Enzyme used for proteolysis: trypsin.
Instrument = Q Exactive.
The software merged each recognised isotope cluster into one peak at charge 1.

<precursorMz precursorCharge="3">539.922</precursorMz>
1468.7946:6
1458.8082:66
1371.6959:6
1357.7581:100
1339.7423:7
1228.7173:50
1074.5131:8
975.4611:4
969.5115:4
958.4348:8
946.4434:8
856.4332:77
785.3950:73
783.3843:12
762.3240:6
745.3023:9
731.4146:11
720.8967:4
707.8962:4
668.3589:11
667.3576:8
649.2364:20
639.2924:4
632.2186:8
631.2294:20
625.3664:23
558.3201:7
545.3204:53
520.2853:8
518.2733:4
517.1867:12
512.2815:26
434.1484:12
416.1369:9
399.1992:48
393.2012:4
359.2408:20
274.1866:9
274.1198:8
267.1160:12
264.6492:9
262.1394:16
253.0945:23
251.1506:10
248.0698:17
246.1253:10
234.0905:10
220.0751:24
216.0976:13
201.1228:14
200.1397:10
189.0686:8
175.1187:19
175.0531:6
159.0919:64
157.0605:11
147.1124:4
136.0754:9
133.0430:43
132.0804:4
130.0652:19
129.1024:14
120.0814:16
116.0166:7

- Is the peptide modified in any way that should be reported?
  Yes. What should be reported: carbamidomethylation on C1 and carbamidomethylation on C8.

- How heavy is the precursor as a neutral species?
  Taking the proton mass 1.00728 off the m/z and then multiplying by 3 gives 1616.744 Da.

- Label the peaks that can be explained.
  y1 147.1124
y2 262.1394
y3 399.1992
y4 512.2815
y5 625.3664
y6 785.3950
y6 2+ 393.2012
y7 856.4332
y8 969.5115
b2 248.0698
b3 434.1484
b5 649.2364
b6 762.3240
y1-H2O 129.1024
b3-H2O 416.1369
b4-H2O 517.1867
b5-H2O 631.2294
b5-NH3 632.2186
b6-NH3 745.3023
a1 133.0430
a2 220.0751
internal TN 216.0976
internal SW-CO 246.1253
internal LH 251.1506
internal HD 253.0945
internal SW 274.1198
Imm-W 159.0919

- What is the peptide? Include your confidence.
  C(cam)SWTNIAC(cam)LLHDK, 99%

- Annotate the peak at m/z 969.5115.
  You are looking at y8 at m/z 969.5115, which corresponds to the last 8 residues (IACLLHDK), charge 1+.

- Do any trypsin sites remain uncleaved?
  None were missed.

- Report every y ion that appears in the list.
  y1, y2, y3, y4, y5, y6, y7 and y8.

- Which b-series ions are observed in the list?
  b2, b3, b5 and b6.